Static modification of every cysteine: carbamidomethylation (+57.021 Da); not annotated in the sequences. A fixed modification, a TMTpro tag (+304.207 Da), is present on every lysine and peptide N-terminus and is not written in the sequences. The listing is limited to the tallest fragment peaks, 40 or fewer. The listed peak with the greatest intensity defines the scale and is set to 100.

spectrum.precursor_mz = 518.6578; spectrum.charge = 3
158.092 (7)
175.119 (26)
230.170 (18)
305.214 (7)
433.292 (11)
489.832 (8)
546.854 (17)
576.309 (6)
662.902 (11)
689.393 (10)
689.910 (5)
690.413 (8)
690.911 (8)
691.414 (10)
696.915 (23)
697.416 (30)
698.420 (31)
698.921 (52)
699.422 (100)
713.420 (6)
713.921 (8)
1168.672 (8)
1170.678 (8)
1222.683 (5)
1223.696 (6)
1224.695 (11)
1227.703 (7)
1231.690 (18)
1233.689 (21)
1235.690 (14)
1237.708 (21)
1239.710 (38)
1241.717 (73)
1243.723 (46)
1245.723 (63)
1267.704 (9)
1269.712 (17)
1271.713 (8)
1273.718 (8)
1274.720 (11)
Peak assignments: 175.119: y1, 576.309: y5, 689.393: y6, 433.292: b2^2, 489.832: b3^2, 546.854: b4^2, 158.092: y1-17, 305.214: cleaved tag
Rank 1: QKLNLSSR (0.90)
Modified residues: only the fixed ones; Explained intensity: 11%; Backbone bonds with an ion: 4 of 7; From protein: Myosin-10 (MYH10, P35580); Residues: 1330-1337

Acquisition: Material from Homo sapiens was analysed. Enzymatic digestion was performed using trypsin. Instrument used: Orbitrap Exploris 480. Fragmentation used: HCD.